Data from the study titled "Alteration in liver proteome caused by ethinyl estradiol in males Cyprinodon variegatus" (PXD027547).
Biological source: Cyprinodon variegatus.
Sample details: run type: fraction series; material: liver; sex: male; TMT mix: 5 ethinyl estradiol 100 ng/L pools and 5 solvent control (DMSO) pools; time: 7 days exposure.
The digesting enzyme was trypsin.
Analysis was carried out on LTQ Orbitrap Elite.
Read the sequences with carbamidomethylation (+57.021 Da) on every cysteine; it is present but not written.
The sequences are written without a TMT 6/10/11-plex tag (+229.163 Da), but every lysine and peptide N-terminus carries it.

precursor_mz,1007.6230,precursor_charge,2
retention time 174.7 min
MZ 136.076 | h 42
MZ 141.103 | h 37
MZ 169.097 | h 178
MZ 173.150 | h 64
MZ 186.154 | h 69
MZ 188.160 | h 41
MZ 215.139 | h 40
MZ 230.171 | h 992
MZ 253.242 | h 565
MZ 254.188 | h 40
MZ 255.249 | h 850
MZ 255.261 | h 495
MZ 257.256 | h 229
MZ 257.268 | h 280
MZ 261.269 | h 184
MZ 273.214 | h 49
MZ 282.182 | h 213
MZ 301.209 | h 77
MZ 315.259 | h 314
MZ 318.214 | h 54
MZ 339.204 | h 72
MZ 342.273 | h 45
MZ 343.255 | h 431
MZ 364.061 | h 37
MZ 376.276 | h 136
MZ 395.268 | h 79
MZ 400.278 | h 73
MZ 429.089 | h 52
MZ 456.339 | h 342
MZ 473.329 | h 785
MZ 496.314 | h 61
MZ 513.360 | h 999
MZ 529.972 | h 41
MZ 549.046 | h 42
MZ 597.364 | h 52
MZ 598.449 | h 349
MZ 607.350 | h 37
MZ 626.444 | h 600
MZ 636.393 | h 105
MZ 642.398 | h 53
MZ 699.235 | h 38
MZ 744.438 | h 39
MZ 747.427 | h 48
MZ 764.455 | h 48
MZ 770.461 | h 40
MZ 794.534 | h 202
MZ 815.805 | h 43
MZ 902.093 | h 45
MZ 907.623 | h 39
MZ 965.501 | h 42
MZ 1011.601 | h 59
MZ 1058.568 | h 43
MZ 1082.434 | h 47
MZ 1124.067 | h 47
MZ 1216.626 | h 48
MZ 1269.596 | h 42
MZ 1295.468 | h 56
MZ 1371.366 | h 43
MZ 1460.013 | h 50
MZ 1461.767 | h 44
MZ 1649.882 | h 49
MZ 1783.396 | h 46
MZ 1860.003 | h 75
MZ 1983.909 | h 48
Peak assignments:
imm. Y 136.076
intact tag 230.171
int(IPA) 282.182
a1 315.259
int(GIPA) 339.204
b1 343.255
y1 376.276
int(IPAI) 395.268
b2 456.339
y2 473.329
int(PAILT) 496.314
b3 513.360
a4 598.449
b4 626.444
y3 636.393
y4-17 747.427
y4 764.455
b6 794.534
b7 907.623
Likeliest peptide: ILGIPAILTEQYPK [99%]
Chemical formula: C90[13C]8H162N18[15N]2O24 | Mass error: +1.7 ppm | Share of listed intensity explained: 56% | Protein: Isochorismatase domain containing 2 (A0A3Q2FC95) | Protein positions: 28-41 | Protein's organism: Cyprinodon variegatus | Observed mass: 2013.231 Da